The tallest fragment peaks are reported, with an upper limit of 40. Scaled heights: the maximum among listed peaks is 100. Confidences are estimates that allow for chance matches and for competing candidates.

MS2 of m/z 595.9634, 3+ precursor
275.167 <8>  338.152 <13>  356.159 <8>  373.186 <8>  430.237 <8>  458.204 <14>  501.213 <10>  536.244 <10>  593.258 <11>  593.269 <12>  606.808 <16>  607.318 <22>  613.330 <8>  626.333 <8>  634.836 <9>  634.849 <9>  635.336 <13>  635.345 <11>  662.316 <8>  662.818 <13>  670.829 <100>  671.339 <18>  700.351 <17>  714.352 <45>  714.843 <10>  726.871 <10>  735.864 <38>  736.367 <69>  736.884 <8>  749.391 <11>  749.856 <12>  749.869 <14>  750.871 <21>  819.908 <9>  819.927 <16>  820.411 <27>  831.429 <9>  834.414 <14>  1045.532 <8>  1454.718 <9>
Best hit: ESRYVLTGRYDSAPAT
Est. probability: 90%
Modified residues: none
Precursor error: -0.5 ppm
Intensity explained: 37%
Precursor neutral mass: 1784.868 Da
Termini: one end was not made by the enzyme
Residues the ladder does not order: E1-R3, V5-Y10, P14-T16
Explained peaks:
  373.186 b3+
  536.244 b4+
  613.330 b10++
  670.829 b11++
  714.352 b12++
  749.869 b13++
  819.908 y15-H2O++
  820.411 y15-NH3++
  356.159 b3-NH3+
  831.429 b7-H2O+
  1045.532 b9-NH3+
  662.316 b11-NH3++

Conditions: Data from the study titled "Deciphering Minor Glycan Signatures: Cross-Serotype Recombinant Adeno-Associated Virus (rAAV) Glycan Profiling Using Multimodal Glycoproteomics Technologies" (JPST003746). Sample details: organism: adeno-associated virus (recombinant vector); strain: AAV serotype 5; material: purified recombinant AAV vector preparation. The protein sample was treated with Asp-N for digestion. These spectra were measured on timsTOF fleX MALDI-2.